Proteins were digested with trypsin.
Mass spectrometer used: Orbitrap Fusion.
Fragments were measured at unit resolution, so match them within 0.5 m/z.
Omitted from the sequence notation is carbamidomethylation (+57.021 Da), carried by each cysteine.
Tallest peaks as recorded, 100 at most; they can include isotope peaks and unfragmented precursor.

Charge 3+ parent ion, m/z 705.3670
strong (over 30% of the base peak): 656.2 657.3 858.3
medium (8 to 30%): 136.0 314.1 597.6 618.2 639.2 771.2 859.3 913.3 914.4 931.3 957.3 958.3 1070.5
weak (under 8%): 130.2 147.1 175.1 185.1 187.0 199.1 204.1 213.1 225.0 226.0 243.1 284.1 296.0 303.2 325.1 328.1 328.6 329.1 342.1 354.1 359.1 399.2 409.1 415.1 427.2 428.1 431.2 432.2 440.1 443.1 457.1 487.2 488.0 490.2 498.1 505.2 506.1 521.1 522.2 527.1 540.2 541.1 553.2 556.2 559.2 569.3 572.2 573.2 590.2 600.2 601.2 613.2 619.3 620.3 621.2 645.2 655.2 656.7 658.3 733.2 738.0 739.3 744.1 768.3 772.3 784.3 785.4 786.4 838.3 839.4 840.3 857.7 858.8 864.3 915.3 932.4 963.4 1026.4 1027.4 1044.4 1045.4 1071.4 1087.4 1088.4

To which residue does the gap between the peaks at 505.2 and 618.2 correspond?
Taking the difference yields 113.0, in agreement with leucine or isoleucine (L/I), residue mass 113.1.

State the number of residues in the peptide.
The peptide has 18 residues.

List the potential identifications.
QNVYLPSEILVSDPQQQR
Conf.: almost certain, 99%

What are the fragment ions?
imm Y: 136.0
y1: 175.1
b2-H2O: 225.0
b2-NH3: 226.0
b2: 243.1
y2: 303.2
a3: 314.1
b3-NH3: 325.1
b3: 342.1
y3: 431.2
b4-H2O: 487.2
b4: 505.2
y4: 559.2
b5-H2O: 600.2
b5-NH3: 601.2
b5: 618.2
b5 M+1: 619.3
y5-NH3: 639.2
y5: 656.2
y6: 771.2
y6 M+1: 772.3
b7-H2O: 784.3
y7: 858.3
b8-H2O: 913.3
b8-NH3: 914.4
b8-NH3 M+1: 915.3
b8: 931.3
b8 M+1: 932.4
y8: 957.3
y8 M+1: 958.3
b9: 1044.4
b9 M+1: 1045.4
y9: 1070.5
y9 M+1: 1071.4

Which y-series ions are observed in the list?
y1, y2, y3, y4, y5, y6, y7, y8 and y9.

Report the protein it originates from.
Pyrroline-5-carboxylate reductase (proC, Q10V93), residues 25 to 42.

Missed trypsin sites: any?
Missed cleavages: none.